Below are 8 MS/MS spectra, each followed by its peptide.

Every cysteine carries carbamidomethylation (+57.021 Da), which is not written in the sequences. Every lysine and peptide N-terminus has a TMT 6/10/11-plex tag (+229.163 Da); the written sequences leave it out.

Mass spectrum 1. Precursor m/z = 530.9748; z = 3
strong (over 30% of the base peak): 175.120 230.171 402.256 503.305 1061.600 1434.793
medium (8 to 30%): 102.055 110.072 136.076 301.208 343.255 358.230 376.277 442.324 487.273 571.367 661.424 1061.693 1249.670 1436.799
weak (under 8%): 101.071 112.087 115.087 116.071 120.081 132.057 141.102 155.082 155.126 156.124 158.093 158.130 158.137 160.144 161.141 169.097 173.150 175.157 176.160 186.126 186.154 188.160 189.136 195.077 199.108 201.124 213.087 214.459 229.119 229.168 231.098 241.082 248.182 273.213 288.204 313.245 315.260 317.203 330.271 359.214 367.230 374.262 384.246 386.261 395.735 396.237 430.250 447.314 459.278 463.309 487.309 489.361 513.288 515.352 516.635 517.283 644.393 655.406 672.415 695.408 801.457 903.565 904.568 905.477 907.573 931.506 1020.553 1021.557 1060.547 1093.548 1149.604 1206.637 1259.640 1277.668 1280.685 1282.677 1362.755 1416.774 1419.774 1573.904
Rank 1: LVETEEEKR
P(correct): 0.99
Next best: -
Fragment annotation: [(230.171, "tag ion"), (175.120, "y1"), (343.255, "b1"), (102.055, "immonium E"), (571.367, "b3"), (442.324, "b2"), (661.424, "y3"), (315.260, "a1"), (158.093, "y1-NH3"), (801.457, "b5"), (672.415, "b4"), (112.087, "immonium R-NH3"), (1149.604, "y7"), (395.735, "y4²⁺"), (515.352, "y2-NH3"), (644.393, "y3-NH3"), (1020.553, "y6")]

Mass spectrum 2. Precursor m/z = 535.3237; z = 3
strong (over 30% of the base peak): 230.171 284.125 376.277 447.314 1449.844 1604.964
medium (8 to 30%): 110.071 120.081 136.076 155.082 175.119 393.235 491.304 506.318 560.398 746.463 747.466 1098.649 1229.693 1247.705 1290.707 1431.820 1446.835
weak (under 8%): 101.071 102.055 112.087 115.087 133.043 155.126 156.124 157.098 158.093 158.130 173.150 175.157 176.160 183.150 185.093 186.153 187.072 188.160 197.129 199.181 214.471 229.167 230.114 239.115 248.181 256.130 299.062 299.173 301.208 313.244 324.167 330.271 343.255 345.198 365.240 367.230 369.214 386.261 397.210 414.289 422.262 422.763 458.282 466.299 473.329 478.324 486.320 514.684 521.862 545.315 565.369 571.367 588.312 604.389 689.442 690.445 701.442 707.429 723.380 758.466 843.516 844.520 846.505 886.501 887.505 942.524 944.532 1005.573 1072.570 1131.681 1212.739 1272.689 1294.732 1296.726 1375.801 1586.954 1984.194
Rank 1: YIPSRGPLDK
P(correct): 0.99
Next best: -
Fragment annotation: [(230.171, "tag ion"), (376.277, "y1"), (506.318, "b2"), (393.235, "b1"), (491.304, "y2"), (1098.649, "y8"), (136.076, "immonium Y"), (846.505, "b5"), (701.442, "y4"), (758.466, "y5"), (604.389, "y3"), (365.240, "a1"), (478.324, "a2"), (112.087, "immonium R-NH3"), (886.501, "b6-NH3")]

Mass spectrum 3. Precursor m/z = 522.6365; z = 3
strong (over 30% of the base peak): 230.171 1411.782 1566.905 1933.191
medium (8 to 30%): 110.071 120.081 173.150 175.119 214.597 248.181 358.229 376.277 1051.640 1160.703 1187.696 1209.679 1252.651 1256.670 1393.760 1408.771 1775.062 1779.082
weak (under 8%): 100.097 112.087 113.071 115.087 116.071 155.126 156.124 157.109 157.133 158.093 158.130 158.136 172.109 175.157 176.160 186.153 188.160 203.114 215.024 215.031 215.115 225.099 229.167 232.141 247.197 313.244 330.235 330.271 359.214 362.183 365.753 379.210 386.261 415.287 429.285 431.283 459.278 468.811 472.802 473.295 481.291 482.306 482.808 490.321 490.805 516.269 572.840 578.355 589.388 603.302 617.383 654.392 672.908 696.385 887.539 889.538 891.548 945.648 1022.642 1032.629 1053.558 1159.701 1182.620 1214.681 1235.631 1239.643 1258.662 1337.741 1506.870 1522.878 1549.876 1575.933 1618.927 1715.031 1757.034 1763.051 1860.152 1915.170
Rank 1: QTFKSHFGR
P(correct): 0.99
Next best: -
Fragment annotation: [(230.171, "tag ion"), (110.071, "immonium H"), (175.119, "y1"), (120.081, "immonium F"), (1187.696, "b6"), (358.229, "b1"), (158.093, "y1-NH3"), (112.087, "immonium R-NH3"), (1159.701, "a6"), (232.141, "y2"), (459.278, "b2"), (330.235, "a1"), (482.306, "b4²⁺"), (603.302, "y5"), (379.210, "y3"), (578.355, "a3"), (1032.629, "b5-H2O"), (431.283, "a2"), (362.183, "y3-NH3"), (157.109, "y1-H2O"), (516.269, "y4"), (215.115, "y2-NH3")]

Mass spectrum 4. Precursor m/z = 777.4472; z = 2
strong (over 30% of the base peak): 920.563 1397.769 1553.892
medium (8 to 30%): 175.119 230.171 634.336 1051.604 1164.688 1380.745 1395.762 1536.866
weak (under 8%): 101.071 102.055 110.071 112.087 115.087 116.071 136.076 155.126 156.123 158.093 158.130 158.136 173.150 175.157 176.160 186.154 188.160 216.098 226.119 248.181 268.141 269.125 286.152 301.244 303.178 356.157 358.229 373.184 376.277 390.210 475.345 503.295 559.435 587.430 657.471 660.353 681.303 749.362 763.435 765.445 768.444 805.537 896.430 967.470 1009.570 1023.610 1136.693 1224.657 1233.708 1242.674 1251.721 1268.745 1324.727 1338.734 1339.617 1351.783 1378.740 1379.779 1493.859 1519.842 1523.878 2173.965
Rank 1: KAFDMISQR
P(correct): 0.99
Next best: -
Fragment annotation: [(1553.892, "precursor"), (920.563, "b4"), (634.336, "y5"), (230.171, "tag ion"), (175.119, "y1"), (1051.604, "b5"), (1164.688, "b6"), (587.430, "b1"), (1251.721, "b7"), (967.470, "y8"), (1136.693, "a6"), (1233.708, "b7-H2O"), (390.210, "y3"), (112.087, "immonium R-NH3"), (158.093, "y1-NH3"), (373.184, "y3-NH3"), (1379.779, "b8"), (559.435, "a1"), (768.444, "precursor-H2O²⁺"), (286.152, "y2-NH3"), (303.178, "y2"), (805.537, "b3"), (896.430, "y7"), (101.071, "immonium Q"), (749.362, "y6"), (1351.783, "a8"), (1023.610, "a5"), (503.295, "y4")]

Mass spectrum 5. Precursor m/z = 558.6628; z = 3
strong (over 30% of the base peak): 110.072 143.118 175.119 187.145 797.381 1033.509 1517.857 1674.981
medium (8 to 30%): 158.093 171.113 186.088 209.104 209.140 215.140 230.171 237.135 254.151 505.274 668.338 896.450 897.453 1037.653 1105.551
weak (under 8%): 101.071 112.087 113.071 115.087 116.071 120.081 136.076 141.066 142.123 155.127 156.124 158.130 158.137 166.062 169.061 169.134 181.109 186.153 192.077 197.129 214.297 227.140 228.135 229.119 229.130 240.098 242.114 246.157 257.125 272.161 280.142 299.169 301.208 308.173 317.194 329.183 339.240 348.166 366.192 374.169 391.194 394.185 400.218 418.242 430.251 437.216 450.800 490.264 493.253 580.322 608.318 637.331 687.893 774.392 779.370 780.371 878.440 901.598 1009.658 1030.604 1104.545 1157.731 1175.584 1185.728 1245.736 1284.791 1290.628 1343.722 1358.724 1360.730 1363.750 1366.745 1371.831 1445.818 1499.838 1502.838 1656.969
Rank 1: AEIKHFVSER
P(correct): 0.99
Next best: -
Fragment annotation: [(110.072, "immonium H"), (175.119, "y1"), (1037.653, "b5"), (230.171, "tag ion"), (158.093, "y1-NH3"), (1009.658, "a5"), (430.251, "b2"), (774.392, "y6"), (120.081, "immonium F"), (450.800, "b4²⁺"), (637.331, "y5"), (112.087, "immonium R-NH3"), (301.208, "b1"), (391.194, "y3"), (490.264, "y4"), (374.169, "y3-NH3")]

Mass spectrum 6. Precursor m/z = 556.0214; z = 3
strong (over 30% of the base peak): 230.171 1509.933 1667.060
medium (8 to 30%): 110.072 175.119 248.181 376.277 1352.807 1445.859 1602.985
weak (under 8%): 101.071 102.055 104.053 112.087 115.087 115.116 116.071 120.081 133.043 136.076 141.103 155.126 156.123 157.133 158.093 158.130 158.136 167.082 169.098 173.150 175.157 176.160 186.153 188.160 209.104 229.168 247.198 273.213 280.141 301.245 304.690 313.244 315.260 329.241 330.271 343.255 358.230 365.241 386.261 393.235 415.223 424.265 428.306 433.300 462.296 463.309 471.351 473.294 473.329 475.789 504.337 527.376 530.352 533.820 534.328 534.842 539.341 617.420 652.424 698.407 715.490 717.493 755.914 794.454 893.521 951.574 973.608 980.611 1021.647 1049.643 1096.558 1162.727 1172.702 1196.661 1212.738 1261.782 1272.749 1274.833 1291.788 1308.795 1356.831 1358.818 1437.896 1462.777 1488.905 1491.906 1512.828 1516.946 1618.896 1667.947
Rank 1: YAKEVLQK
P(correct): 0.90
Next best: -
Fragment annotation: [(230.171, "tag ion"), (376.277, "y1"), (136.076, "immonium Y"), (504.337, "y2"), (1049.643, "b5"), (617.420, "y3"), (475.789, "b4²⁺"), (393.235, "b1"), (1162.727, "b6"), (101.071, "immonium Q"), (102.055, "immonium E"), (365.241, "a1"), (1021.647, "a5")]

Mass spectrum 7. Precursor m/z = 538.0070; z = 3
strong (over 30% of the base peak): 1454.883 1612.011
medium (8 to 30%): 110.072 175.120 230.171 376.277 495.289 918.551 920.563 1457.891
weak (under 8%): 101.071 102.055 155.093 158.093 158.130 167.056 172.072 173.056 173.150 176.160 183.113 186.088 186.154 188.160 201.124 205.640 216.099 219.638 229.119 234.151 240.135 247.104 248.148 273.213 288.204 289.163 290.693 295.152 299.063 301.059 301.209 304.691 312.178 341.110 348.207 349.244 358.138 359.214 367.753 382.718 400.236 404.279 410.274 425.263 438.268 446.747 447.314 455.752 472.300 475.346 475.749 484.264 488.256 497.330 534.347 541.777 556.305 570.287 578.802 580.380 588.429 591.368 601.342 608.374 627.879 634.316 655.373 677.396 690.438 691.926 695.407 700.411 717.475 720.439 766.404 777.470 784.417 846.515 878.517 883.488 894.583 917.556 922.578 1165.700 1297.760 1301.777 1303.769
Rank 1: FKTSVGSAK
P(correct): 0.90
Next best: -
Fragment annotation: [(1612.011, "precursor"), (230.171, "tag ion"), (376.277, "y1"), (591.368, "y4"), (894.583, "a4"), (922.578, "b4"), (777.470, "y6"), (534.347, "y3"), (690.438, "y5"), (447.314, "y2"), (1165.700, "b7"), (717.475, "b2-NH3"), (367.753, "b2²⁺"), (349.244, "a1"), (878.517, "y7")]

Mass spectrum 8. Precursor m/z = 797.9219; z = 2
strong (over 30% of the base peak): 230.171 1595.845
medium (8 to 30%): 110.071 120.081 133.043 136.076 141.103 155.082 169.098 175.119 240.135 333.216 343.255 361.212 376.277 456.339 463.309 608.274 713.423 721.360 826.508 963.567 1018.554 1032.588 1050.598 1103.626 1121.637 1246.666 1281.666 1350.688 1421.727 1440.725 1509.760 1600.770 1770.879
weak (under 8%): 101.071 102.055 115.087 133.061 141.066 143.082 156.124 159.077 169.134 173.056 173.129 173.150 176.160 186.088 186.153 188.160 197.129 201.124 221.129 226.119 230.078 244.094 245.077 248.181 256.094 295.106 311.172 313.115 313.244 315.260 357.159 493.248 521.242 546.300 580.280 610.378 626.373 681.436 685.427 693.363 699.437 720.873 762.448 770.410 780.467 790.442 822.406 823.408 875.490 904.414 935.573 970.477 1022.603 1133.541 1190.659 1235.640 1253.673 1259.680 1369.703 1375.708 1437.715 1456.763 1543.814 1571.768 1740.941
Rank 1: MCSLTFYSK
P(correct): 0.90
Next best: -
Fragment annotation: [(230.171, "tag ion"), (463.309, "y2"), (376.277, "y1"), (133.043, "immonium C(cam)"), (361.212, "b1"), (136.076, "immonium Y"), (721.360, "b4"), (608.274, "b3"), (120.081, "immonium F"), (333.216, "a1"), (626.373, "y3"), (521.242, "b2"), (693.363, "a4"), (580.280, "a3"), (822.406, "b5"), (493.248, "a2")]

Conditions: The sample material stems from Homo sapiens. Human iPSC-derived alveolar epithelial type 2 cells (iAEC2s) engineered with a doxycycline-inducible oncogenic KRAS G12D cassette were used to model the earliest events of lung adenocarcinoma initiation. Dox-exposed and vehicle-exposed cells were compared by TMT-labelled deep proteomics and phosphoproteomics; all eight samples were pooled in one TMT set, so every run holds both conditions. Enzymatic digestion was performed using trypsin. Analysis was carried out on Q Exactive HF-X. Where isotope peaks gave a fragment's charge, it was converted to its singly charged m/z.